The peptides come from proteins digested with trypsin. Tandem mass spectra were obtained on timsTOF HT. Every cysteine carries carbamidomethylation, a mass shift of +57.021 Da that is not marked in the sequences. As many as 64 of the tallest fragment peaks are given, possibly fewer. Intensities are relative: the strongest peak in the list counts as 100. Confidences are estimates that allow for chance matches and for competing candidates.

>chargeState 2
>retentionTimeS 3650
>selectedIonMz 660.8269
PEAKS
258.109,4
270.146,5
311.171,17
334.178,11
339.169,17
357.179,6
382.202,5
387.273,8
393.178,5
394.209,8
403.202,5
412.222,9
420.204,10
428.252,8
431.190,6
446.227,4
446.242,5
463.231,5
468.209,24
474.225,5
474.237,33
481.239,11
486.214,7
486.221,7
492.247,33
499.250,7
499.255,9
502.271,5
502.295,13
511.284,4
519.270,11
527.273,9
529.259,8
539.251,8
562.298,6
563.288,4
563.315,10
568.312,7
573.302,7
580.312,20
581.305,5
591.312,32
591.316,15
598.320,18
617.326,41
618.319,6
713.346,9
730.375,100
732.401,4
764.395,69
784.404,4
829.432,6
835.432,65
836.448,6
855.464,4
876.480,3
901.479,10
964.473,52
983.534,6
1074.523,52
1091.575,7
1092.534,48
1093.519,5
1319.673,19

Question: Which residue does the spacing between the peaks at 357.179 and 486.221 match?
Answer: Measured gap 129.042 versus residue mass 129.043: a match to glutamate (E).

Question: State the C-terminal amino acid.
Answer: Arginine [R].

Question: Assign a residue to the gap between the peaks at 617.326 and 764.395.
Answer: The gap is 147.069, which matches phenylalanine (F), residue mass 147.068.

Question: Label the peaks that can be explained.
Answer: 387.27 -> y3 +VIR; 502.30 -> y4 +D; 617.33 -> y5 +D; 764.40 -> y6 +F; 835.43 -> y7 +A; 964.47 -> y8 +E; 1092.53 -> y9 +Q; 357.18 -> b3 +EVQ; 486.22 -> b4 +E; 474.23 -> y8-NH3++; 1074.52 -> y9-H2O; 339.17 -> b3-H2O; 468.21 -> b4-H2O; 539.25 -> b5-H2O; 258.11 -> int QE

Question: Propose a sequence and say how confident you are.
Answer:
1. EVQEAFDDVIR	99%